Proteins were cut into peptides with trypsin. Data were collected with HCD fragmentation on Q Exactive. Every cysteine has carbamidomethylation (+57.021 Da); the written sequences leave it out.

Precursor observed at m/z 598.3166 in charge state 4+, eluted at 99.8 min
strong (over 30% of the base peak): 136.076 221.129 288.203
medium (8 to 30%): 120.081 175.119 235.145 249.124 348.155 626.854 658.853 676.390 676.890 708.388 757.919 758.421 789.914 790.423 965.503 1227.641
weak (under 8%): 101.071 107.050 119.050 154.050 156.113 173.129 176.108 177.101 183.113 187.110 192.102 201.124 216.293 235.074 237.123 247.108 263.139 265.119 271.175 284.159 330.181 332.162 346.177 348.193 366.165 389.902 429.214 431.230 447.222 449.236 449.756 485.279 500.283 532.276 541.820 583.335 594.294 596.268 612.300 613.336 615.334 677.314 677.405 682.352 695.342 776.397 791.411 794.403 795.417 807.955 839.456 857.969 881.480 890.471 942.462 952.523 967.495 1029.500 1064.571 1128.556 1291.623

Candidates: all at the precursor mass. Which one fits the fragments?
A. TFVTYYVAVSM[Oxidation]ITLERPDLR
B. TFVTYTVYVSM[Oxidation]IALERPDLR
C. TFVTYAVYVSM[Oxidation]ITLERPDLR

It is B, TFVTYTVYVSM[Oxidation]IALERPDLR.

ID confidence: almost certain, 99%
Annotation: y1 = 175.119; y2 = 288.203; y4 = 500.283; y7++ = 449.756; y8++ = 485.279; y9++ = 541.820; y10++ = 615.334; y11++ = 658.853; y12++ = 708.388; y13++ = 789.914; y14++ = 839.456; b2 = 249.124; b3 = 348.193; b4 = 449.236; b5 = 612.300; y2-NH3 = 271.175; y7-NH3 = 881.480; y8-NH3 = 952.523; y10-CH4SO++ = 583.335; y11-CH4SO++ = 626.854; y12-CH4SO++ = 676.390; y13-CH4SO++ = 757.919; b3-H2O = 330.181; b4-H2O = 431.230; b5-H2O = 594.294; b6-H2O = 695.342; b7-H2O = 794.403; a2 = 221.129; internal VT-CO = 173.129; internal VT-H2O = 183.113; internal VT = 201.124; internal SM[Oxidation] = 235.074; internal VY-CO = 235.145; internal TY-CO = 237.123; internal TY-H2O = 247.108; internal VY = 263.139; internal TY = 265.119; internal M[Oxidation]IA = 332.162; internal TYT-H2O = 348.155; internal TYT = 366.165; imm(F) = 120.081; imm(Y) = 136.076; y12-CH4SO++ isotope = 676.890; y13-CH4SO++ isotope = 758.421; y13++ isotope = 790.423